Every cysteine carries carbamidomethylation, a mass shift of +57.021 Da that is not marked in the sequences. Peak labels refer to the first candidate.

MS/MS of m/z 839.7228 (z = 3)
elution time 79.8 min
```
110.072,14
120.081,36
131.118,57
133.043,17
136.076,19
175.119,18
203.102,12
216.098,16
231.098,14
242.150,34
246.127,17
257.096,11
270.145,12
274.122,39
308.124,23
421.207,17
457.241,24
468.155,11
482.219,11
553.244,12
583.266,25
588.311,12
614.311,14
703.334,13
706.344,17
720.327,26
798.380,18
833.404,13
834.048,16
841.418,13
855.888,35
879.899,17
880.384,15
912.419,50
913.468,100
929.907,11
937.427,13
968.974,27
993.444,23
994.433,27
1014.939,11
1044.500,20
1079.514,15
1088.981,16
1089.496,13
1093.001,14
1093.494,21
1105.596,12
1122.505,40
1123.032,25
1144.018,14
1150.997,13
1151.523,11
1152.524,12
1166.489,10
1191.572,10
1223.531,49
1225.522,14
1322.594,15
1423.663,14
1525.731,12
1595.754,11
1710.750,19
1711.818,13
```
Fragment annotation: y(1) +R 175.119, y(3) +FC 482.219, y(4) +T 583.266, y(5) +H 720.327, y(6) +L 833.404, y(7) +C 993.444, y(9) +TE 1223.531, y(10) +V 1322.594, y(11) +T 1423.663, y(13) +AT 1595.754, y(13)^2+ 798.380, y(14) +D 1710.750, y(14)^2+ 855.888, y(15)^2+ +I 912.419, y(16)^2+ +L 968.974, y(19)^2+ +SGY 1122.505, b(2) +LC 274.122, y(11)-18^2+ 703.334, a(2) 246.127, precursor-17^3+ 834.048, internal TT 203.102, internal TE 231.098, internal SGY 308.124, internal SGYL 421.207, internal CSGY 468.155, imm. H 110.072, imm. F 120.081, imm. C(cam) 133.043, imm. Y 136.076
Putative peptide: LCSGYLIDATTVTECLHTFCR (secure, 99%)
PTMs: only the fixed ones
Calculated monoisotopic mass: 2516.1498 Da
Explained intensity: 49%
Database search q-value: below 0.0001
Source protein: Polycomb group RING finger protein 3 (PcgF3, Q8BTQ0)
Location: 19-39
Protein's organism: Mus musculus
Measured neutral mass: 2516.147 Da
Order not shown by the fragments: L1-C2, S3-Y5, A9-T10, T13-E14, F19-C20

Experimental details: Material from Mus musculus was analysed. Experimental condition: material: primary myoblasts; genotype: floxed control (Tnf flox); time: 2 days differentiation; extract: nuclear protein fraction. Proteins were proteolysed with trypsin. The instrument in this experiment was Orbitrap Exploris 480; ions were fragmented by HCD.